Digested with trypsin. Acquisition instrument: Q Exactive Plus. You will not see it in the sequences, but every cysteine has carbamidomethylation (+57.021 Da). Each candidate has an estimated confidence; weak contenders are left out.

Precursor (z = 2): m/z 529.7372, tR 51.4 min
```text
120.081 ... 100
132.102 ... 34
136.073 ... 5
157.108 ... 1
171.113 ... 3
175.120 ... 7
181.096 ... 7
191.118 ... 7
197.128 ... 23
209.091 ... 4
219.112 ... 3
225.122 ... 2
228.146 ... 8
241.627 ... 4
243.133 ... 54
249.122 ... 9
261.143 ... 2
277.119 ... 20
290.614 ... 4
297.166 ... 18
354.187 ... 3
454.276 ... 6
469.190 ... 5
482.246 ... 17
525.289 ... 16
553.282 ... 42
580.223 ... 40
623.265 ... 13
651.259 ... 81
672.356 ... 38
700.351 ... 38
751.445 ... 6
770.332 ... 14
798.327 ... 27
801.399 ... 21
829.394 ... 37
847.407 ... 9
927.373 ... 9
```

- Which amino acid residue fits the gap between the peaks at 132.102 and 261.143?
  With a residue mass of 129.043, glutamate (E) matches the gap of 129.041.

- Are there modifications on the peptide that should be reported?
  Yes, it carries phosphorylation on S3.

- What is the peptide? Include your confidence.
    RAS[Phospho]GQAFEL | 99%

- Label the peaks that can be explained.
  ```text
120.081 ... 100 Imm-F
132.102 ... 34 y1
136.073 ... 5 none
157.108 ... 1 none
171.113 ... 3 none
175.120 ... 7 none
181.096 ... 7 none
191.118 ... 7 internal AF-CO
197.128 ... 23 none
209.091 ... 4 none
219.112 ... 3 internal AF
225.122 ... 2 none
228.146 ... 8 b2
241.627 ... 4 b5-H3PO4++
243.133 ... 54 y2-H2O
249.122 ... 9 internal FE-CO
261.143 ... 2 y2
277.119 ... 20 internal FE
290.614 ... 4 b5++
297.166 ... 18 b3-H3PO4
354.187 ... 3 b4-H3PO4
454.276 ... 6 none
469.190 ... 5 none
482.246 ... 17 b5-H3PO4
525.289 ... 16 none
553.282 ... 42 b6-H3PO4
580.223 ... 40 b5
623.265 ... 13 a6
651.259 ... 81 b6
672.356 ... 38 none
700.351 ... 38 b7-H3PO4
751.445 ... 6 none
770.332 ... 14 a7
798.327 ... 27 b7
801.399 ... 21 none
829.394 ... 37 b8-H3PO4
847.407 ... 9 none
927.373 ... 9 b8
```

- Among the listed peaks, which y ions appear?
  y1 and y2.

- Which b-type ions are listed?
  b2, b5, b6, b7 and b8.

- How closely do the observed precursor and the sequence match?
  The m/z should be 529.7370 in theory, so the error is +0.4 ppm.

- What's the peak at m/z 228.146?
  Identity of m/z 228.146: b2 - the first 2 residues (RA), charge 1+.